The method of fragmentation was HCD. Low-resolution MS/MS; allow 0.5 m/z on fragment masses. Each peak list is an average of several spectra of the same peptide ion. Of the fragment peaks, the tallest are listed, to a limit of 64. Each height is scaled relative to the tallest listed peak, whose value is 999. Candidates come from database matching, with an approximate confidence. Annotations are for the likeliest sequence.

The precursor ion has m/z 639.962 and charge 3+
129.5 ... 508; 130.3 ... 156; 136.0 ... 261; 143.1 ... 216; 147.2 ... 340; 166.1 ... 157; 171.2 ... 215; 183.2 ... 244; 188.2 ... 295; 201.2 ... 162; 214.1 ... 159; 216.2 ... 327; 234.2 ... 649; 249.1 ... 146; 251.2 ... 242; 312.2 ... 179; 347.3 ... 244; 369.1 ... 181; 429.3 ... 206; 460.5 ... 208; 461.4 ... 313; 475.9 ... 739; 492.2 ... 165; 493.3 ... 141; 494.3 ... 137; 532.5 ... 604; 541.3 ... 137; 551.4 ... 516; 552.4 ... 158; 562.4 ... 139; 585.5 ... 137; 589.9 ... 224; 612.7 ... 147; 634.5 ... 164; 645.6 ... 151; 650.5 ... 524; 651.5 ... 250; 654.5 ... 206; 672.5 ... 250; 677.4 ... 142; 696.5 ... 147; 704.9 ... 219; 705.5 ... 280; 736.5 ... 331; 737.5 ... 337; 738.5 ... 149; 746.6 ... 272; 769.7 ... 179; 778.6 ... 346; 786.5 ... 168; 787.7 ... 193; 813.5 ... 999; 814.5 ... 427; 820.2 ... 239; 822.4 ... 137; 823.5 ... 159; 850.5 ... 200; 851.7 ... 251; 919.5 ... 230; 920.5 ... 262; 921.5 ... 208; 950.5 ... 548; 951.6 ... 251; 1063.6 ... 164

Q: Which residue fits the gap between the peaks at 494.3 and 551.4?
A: The peaks are 57.1 apart, matching glycine (G) with residue mass 57.0.

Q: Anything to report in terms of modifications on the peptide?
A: Yes (oxidation on M3 and oxidation on M4).

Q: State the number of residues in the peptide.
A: Its length is 16 residues.

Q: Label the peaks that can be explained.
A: y(7) at 813.5, y(8)(2+) or b(8)-H2O(2+) at 475.9, y(2) at 234.2, y(9)(2+) at 532.5, y(8) at 950.5, y(6) at 650.5, y(5) at 551.4, y(7)+i at 814.5, y(13)(2+) at 778.6, y(1) at 147.2, b(2) at 216.2, a(2) at 188.2, Imm-Y at 136.0, y(8)+i at 951.6, y(6)+i at 651.5, y(3) at 347.3, y(10)(2+) at 589.9, y(12)(2+) at 704.9, y(11)(2+) at 654.5, b(13)(2+) at 786.5, b(4)-H2O at 492.2, y(9) at 1063.6, y(5)+i at 552.4, y(4) at 494.3

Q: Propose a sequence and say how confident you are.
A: NTM[+15.9949]M[+15.9949]TEDIHYVGFLSK
Estimated probability: 99%

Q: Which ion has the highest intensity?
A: The ion observed at m/z 813.5 is y(7). It represents the last 7 residues (YVGFLSK), charge 1+.